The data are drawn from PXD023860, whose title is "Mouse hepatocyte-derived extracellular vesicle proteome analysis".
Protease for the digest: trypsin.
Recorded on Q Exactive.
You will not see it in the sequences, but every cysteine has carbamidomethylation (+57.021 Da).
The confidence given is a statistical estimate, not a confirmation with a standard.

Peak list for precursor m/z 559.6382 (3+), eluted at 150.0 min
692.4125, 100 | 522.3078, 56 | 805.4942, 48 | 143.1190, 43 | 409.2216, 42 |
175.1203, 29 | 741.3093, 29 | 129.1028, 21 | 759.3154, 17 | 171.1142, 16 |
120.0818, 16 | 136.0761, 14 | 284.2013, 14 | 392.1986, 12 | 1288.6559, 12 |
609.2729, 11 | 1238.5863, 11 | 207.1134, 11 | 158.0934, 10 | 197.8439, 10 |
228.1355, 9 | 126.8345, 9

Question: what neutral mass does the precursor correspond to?
By the relation M = (m/z − 1.00728) × 3, M is 1675.893 Da.

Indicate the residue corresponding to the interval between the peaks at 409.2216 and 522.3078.
The residue matching the gap of 113.0862 is leucine or isoleucine (L/I), residue mass 113.0841.

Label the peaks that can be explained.
175.12 = y1 +R; 409.22 = y3 +AY; 522.31 = y4 +L; 692.41 = y6 +GI; 805.49 = y7 +I; 171.11 = b2 +GL; 228.14 = b3 +G; 759.32 = b8; 158.09 = y1-17; 392.20 = y3-17; 741.31 = b8-18; 143.12 = a2; 136.08 = imm(Y)

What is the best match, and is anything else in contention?
GLGTDEDAIIGILAYR
Posterior probability: 99%